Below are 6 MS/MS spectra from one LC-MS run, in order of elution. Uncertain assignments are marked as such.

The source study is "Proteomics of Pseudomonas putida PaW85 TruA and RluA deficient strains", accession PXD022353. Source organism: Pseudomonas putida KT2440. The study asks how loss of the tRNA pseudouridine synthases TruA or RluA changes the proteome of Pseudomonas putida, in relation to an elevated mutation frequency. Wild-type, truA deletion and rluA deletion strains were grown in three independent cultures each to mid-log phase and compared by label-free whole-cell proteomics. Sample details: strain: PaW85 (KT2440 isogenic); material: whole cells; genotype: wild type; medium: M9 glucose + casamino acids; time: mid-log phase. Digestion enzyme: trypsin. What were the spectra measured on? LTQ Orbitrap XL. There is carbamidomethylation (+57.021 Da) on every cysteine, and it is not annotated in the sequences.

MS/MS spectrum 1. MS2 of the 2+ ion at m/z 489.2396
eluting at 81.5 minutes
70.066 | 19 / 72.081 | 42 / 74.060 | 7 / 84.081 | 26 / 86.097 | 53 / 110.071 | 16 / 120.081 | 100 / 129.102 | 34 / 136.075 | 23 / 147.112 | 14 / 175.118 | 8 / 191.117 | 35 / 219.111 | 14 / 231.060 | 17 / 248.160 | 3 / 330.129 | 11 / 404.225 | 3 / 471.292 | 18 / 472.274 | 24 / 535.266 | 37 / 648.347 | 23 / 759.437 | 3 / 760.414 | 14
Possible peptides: {"DDVIMATGR": "99%"}
Modified residues: none; Chemical formula: C39H68N12O15S; Cleavages seen: 5 of 8; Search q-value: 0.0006; From protein: NADP-dependent malic enzyme (maeB, A0A1Q9R9C2); Residues: 300-308; Measured neutral mass: 976.465 Da
Peak labels: 72.081 imm(V), 74.060 imm(T), 86.097 imm(L/I), 175.118 y1, 231.060 b2, 330.129 b3, 404.225 y4, 535.266 y5, 648.347 y6

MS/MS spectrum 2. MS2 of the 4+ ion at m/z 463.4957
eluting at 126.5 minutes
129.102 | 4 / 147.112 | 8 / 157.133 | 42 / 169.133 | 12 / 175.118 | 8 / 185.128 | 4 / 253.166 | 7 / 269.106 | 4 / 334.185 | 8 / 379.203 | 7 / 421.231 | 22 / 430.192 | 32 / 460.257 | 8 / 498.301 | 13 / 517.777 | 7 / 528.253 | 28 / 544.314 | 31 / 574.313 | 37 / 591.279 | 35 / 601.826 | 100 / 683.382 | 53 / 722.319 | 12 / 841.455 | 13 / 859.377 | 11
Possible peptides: {"LRVEQGLPVHMPDTMK": "99%"}
Modified residues: none; Chemical formula: C80H135N23O23S2; Cleavages seen: 8 of 15; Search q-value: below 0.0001; From protein: Protease HtpX (htpX, Q88LQ8); Residues: 247-262; Measured neutral mass: 1849.954 Da
Peak labels: 129.102 y1-H2O, 147.112 y1, 253.166 b2-NH3, 269.106 int. HM, 334.185 int. PVH, 379.203 y3, 430.192 y7++, 498.301 b4, 528.253 y9++, 591.279 y5, 683.382 b6, 722.319 y6, 859.377 y7

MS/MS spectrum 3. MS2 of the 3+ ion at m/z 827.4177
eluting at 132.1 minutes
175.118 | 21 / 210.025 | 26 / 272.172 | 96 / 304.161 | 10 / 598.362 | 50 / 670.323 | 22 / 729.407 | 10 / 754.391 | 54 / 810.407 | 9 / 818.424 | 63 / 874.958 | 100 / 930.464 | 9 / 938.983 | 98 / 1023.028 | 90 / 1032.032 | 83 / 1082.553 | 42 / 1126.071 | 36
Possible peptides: {"SAASTWQLQGEQLVHDQNGVRR": "90%"}
Modified residues: none; Chemical formula: C104H166N36O35; Cleavages seen: 9 of 21; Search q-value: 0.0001; From protein: Biotin carboxylase (mccA, Q88FM2); Residues: 521-542; Measured neutral mass: 2479.231 Da
Peak labels: 175.118 y1, 729.407 y6, 754.391 y13++, 810.407 b15-NH3++, 818.424 y14++, 874.958 y15++, 930.464 y16-NH3++, 938.983 y16++, 1023.028 y17-H2O++, 1032.032 y17++, 1082.553 y18++, 1126.071 y19++

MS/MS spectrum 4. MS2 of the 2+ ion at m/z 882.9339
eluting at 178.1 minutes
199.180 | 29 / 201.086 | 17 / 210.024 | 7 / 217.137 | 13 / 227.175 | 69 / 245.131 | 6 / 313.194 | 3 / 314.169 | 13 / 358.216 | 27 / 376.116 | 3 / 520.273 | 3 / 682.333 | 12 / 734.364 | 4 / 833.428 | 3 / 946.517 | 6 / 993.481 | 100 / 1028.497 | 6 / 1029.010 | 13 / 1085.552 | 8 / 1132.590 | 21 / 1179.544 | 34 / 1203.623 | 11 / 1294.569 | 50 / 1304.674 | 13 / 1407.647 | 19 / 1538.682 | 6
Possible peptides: {"ILMIDGEPVDYCLAR": "90%"}
Modified residues: only the fixed ones; Chemical formula: C77H125N19O24S2; Cleavages seen: 6 of 14; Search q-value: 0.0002; From protein: Glutathione synthetase (gshB, Q88D35); Residues: 212-226; Measured neutral mass: 1763.853 Da
Peak labels: 199.180 a2, 217.137 int. LM-CO, 227.175 b2, 245.131 int. LM, 358.216 b3, 682.333 y5, 993.481 y8, 1179.544 y10, 1294.569 y11, 1407.647 y12, 1538.682 y13

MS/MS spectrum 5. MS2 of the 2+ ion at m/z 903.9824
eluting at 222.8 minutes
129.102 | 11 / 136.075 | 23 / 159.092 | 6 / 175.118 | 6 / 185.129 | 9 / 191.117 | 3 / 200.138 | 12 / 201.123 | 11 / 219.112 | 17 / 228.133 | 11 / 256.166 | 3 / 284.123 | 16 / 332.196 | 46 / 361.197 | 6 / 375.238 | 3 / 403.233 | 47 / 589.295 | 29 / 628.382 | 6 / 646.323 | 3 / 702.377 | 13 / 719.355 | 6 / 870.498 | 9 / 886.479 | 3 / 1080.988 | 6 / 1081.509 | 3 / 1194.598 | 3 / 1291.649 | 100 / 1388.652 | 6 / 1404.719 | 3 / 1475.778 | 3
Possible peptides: {"AFIALPFSQLSQDELK": "90%"}
Modified residues: none; Chemical formula: C84H131N19O25; Cleavages seen: 6 of 15; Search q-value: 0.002; From protein: Arsenate reductase (PP_1928, Q88LK3); Residues: 138-153; Measured neutral mass: 1805.950 Da
Peak labels: 129.102 y1-H2O, 185.129 int. IA, 191.117 a2, 201.123 int. LS, 219.112 b2, 332.196 b3, 375.238 a4, 403.233 b4, 589.295 y10-NH3++, 646.323 y11++, 719.355 y6, 1194.598 y10, 1291.649 y11, 1475.778 y13

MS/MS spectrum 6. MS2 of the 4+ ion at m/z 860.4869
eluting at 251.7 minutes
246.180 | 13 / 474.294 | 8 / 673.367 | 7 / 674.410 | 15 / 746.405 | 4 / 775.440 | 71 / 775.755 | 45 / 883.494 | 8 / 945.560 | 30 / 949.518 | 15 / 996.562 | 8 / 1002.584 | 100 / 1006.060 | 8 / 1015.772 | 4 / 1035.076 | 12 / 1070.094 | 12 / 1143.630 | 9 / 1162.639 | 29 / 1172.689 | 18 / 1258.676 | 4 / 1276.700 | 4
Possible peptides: {"LEEIRLELFDKVNQLGIGAQGLGGLTTVLDVK": "30%", "IEELRLELFDKVNQLGIGAQGLGGLTTVLDVK": "30%", "IEEIRLELFDKVNQLGIGAQGLGGLTTVLDVK": "30%"}
Measured neutral mass: 3437.918 Da
Peak labels under the best match: 246.180 y2, 474.294 y4, 674.410 y6, 775.440 b21+++, 883.494 b7, 945.560 y9, 949.518 b16++, 996.562 b8, 1002.584 y10, 1006.060 b17++, 1070.094 b19++, 1143.630 b9, 1162.639 b21++, 1172.689 y12, 1258.676 b10